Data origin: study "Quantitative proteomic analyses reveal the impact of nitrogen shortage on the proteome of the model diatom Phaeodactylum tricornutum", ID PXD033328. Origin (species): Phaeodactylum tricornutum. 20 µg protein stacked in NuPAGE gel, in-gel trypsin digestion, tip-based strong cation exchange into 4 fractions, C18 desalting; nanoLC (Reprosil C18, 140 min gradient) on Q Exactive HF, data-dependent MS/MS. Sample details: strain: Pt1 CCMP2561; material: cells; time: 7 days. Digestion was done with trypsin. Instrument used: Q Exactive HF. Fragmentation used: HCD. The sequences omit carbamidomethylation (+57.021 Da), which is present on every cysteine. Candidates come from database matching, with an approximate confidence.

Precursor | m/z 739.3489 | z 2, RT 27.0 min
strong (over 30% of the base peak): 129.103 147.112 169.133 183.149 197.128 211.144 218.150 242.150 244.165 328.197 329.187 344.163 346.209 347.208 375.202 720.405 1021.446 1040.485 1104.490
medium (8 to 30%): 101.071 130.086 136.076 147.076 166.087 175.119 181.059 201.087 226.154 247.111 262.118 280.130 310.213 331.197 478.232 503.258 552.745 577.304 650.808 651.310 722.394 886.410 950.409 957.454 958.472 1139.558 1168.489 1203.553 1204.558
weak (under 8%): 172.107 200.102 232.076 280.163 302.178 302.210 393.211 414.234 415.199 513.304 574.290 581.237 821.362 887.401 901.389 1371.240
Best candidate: LPVM(ox)AEEDVM(ox)SPK (0.99)
Chemical formula: C62H104N14O23S2 | Precursor mass error: -0.5 ppm | Bond coverage: 10 of 12 | Organism: Phaeodactylum tricornutum | Neutral mass: 1476.683 Da | Stretches of unproven order: L1-P2, E7-D8
Labelled peaks: y1 = 147.112, y2 = 244.165, y3 = 331.197, y4 = 478.232, y5 = 577.304, y7 = 821.362, y8 = 950.409, y9 = 1021.446, y10 = 1168.489, b2 = 211.144, b3 = 310.213, b8 = 901.389, y1-H2O = 129.103, y1-NH3 = 130.086, y2-H2O = 226.154, y4-CH4SO = 414.234, y5-CH4SO = 513.304, y8-CH4SO = 886.410, y9-CH4SO = 957.454, y10-CH4SO = 1104.490, y11-CH4SO = 1203.553, a2 = 183.149, int PVM(ox) = 344.163, int PVM(ox)A = 415.199